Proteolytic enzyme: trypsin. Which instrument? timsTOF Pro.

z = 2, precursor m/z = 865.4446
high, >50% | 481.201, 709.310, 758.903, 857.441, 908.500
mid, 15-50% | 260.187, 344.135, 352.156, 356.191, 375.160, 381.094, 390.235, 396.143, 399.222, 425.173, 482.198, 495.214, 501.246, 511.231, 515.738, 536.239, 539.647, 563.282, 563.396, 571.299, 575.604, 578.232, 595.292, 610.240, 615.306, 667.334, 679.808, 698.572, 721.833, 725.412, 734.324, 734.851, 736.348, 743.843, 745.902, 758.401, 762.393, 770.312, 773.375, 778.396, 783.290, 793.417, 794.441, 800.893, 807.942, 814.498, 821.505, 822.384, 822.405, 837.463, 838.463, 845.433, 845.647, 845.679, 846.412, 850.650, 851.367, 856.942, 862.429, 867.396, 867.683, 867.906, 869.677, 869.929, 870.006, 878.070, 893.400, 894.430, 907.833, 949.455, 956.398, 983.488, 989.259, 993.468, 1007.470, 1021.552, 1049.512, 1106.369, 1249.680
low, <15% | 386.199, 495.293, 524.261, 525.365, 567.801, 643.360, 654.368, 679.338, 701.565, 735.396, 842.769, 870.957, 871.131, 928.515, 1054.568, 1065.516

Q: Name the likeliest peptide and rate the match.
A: N[+0.9840]VHEEVIATAYEIIK 0.95

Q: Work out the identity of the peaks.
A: b(3) (352.156) | b(4) (481.201) | int. VHEE (495.214) | b(10)-H2O²⁺ (524.261) | b(5) (610.240) | b(6) (709.310) | y(13)²⁺ (758.401) | y(14)²⁺ (807.942) | b(7) (822.405) | y(7) (837.463) | parent-NH3²⁺ (856.942) | parent-NH3²⁺ isotope (857.441) | y(8) (908.500) | b(10) (1065.516) | y(11) (1249.680)

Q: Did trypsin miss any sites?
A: No, none.

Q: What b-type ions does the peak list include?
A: b3, b4, b5, b6, b7 and b10.

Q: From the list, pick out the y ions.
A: y7, y8, y11, y13 and y14.